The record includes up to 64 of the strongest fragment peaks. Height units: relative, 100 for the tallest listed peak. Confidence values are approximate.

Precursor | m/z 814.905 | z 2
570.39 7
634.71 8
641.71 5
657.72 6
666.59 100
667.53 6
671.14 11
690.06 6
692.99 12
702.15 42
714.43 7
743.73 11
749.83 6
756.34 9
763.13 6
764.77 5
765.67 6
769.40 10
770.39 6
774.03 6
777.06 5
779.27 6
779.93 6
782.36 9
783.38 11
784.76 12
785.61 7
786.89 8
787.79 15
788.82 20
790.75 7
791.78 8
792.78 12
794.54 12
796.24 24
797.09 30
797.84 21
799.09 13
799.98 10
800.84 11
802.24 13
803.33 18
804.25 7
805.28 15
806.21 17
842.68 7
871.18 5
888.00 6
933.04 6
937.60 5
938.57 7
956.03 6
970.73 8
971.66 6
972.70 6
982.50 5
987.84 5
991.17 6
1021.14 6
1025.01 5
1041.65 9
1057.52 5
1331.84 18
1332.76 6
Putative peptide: LLAPSGTM[Oxidation]VTYGGMSK
Assignment confidence: fairly confident
Modifications: oxidation on M8; Elemental formula: C70H117N17O23S2; Matched intensity: 32%; Bonds covered: 5 of 15; Order taken from the database: P4-M8, Y11-K16
Annotation: y13++ (666.59), y14++ (702.15), y13+ (1331.84), p-H2O++ (806.21), b8+ (787.79), y7+ (743.73), y8+ (842.68), y9-NH3+ (972.70), y13+ M+1 (1332.76), b10+ (987.84)

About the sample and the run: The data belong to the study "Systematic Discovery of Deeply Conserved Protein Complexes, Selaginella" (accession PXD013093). The analysed material came from Selaginella moellendorffii. Experimental condition: run type: fraction series; material: green tissue; extract: native protein extract, size exclusion chromatography; fraction: SEC fraction 23. Enzymatic digestion was performed using trypsin. The spectra were recorded on Orbitrap Fusion Lumos. Fragment masses are of low resolution, good to about 0.5 m/z.